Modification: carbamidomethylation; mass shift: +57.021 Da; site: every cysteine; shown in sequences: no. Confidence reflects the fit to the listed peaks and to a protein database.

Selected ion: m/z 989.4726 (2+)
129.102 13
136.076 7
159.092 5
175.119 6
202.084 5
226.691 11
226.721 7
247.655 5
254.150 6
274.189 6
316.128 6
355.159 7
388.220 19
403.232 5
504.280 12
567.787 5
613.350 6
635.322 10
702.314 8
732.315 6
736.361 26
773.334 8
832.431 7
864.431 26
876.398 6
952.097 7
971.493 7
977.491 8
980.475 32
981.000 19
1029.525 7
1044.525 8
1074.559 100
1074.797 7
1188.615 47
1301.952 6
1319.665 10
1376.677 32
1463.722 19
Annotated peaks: y1 at 175.119 | y2 at 274.189 | y3 at 403.232 | y4 at 504.280 | y5 at 635.322 | y6 at 736.361 | y7 at 864.431 | y8 at 977.491 | y9 at 1074.559 | y10 at 1188.615 | y11 at 1319.665 | y12 at 1376.677 | y13 at 1463.722 | b3-H2O at 254.150 | precursor-H2O^2 at 980.475 | internal-NS at 202.084
Leading candidate: ALSENSGMNPIQTMTEVR
Posterior probability: 0.99
PTMs: none
Chemical formula: C80H136N24O30S2
Calculated mass: 1976.9296 Da
Share of listed intensity explained: 65%
Cleavages seen: 13 of 17
Species: Homo sapiens
Measured neutral mass: 1976.931 Da
Order taken from the database: A1-N5

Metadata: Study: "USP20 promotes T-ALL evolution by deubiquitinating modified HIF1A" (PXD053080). Species of origin: Homo sapiens. Sample details: material: cell lysate immunoprecipitate; genotype: USP20-Flag overexpression; treatment: anti-Flag (USP20-Flag) pull-down. Enzyme: trypsin. Instrument used: Orbitrap Exploris 480. These are deconvoluted peaks, so an ion of higher charge, the precursor included, can appear at its 1+ m/z.